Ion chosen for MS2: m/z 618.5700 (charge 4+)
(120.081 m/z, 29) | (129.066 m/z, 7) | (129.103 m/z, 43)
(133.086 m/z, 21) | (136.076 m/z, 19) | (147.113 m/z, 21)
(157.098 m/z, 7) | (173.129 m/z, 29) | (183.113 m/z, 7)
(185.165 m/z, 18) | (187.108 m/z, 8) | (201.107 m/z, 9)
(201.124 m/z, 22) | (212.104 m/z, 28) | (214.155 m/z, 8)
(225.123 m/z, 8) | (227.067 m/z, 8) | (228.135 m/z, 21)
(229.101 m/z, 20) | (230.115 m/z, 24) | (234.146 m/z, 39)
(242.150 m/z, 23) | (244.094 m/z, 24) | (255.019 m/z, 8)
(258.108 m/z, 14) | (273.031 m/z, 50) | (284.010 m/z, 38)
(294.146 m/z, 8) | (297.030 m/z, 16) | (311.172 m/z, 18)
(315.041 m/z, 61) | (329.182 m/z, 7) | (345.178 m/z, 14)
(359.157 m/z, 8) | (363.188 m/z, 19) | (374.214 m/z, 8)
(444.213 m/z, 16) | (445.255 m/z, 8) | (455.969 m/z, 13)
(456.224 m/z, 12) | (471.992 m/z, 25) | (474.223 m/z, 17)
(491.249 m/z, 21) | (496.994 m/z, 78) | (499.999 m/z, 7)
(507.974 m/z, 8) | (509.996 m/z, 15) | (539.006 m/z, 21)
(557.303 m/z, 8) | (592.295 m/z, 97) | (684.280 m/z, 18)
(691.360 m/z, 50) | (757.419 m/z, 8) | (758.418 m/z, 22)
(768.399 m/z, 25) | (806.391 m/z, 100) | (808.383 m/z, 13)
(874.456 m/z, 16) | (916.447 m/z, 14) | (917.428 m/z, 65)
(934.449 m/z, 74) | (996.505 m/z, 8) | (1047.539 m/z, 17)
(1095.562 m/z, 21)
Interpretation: KGNKEPNPMVQLSIQDVTQESK picked at isotope +1
Assignment confidence: 0.60
Close rivals: KGNKEPNPMVQ(+0.98)LSIQDVTQESK 0.30
Deamidation and a 13C precursor both add about 1 Da.
From protein: Extended synaptotagmin-1 (ESYT1, Q9BSJ8)
Annotated peaks (first sequence):
y7: 806.39
y5: 592.30
y8: 934.45
y8-NH3: 917.43
y6: 691.36
y1-H2O: 129.10
y2: 234.15
int(LS-CO): 173.13
int(PN): 212.10
b7: 768.40
int(TQ): 230.12
int(QD): 244.09
int(QL): 242.15
int(LS): 201.12
int(VQ): 228.14
y4: 491.25
y1: 147.11
b10: 1095.56
int(PM): 229.10
y3: 363.19
int(QLS-H2O): 311.17
y9: 1047.54
y4-NH3: 474.22
int(SIQD): 444.21
y3-H2O: 345.18
y8-H2O: 916.45
int(QE): 258.11
int(PM-CO): 201.11
int(TQE): 359.16
int(QL-CO): 214.16
b5: 557.30
b9: 996.51
int(QLS): 329.18
int(LS-H2O): 183.11

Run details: The sample material stems from Homo sapiens. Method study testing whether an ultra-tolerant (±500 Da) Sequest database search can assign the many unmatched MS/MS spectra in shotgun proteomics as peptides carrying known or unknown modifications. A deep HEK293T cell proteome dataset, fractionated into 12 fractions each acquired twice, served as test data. Conditions of this sample: strain: HEK293T; material: cells; method: Q Exactive, data-dependent MS/MS. The protein sample was treated with trypsin for digestion. Fragmentation used: HCD.